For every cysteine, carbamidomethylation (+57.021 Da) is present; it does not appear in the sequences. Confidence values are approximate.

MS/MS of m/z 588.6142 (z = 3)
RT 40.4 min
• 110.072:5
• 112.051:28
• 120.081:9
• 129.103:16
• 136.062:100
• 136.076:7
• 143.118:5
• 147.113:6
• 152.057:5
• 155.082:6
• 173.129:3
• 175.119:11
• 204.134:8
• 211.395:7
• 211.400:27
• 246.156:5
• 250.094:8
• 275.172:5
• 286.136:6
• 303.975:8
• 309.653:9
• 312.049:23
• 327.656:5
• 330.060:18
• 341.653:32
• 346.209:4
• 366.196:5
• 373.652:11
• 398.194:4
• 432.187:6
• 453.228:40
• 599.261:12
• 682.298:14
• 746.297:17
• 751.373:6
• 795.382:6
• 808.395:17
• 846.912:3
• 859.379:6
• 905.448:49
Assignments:
ion	m/z
y(1)	147.113
y(2)	204.134
y(3)	275.172
y(4)	346.209
y(7)	751.373
y(8)	808.395
y(9)	905.448
y(9)^2	453.228
b(6)	599.261
b(7)	746.297
b(7)^2	373.652
b(8)	859.379
y(1)-H2O	129.103
b(7)-CH4SO	682.298
b(8)-CH4SO	795.382
internal PGYN	432.187
immonium H	110.072
immonium Y	136.076
Ranked matches: {"GGHM(+15.99)SLM(+15.99)LPGYNQAAGK": "99%"}
Molecular formula: C74H118N22O24S2; Theoretical neutral mass: 1762.8131 Da; Explained intensity: 42%; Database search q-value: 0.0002; From protein: WD repeat-containing protein 7 (Wdr7, Q920I9); Observed mass: 1762.821 Da; Order taken from the database: G1-L6, Y11-Q13

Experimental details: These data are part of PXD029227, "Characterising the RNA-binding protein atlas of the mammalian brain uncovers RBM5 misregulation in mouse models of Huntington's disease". Source species: Mus musculus. Conditions of this sample: material: brain hemisphere dissociated cells; genotype: wild type (R6/2 littermate); treatment: not cross-linked; extract: oligo(dT) pull-down of RNA-bound peptides; method: Q Exactive HF, C18 nanoLC, DDA. Proteins were proteolysed with trypsin. Peptide fragmentation: HCD.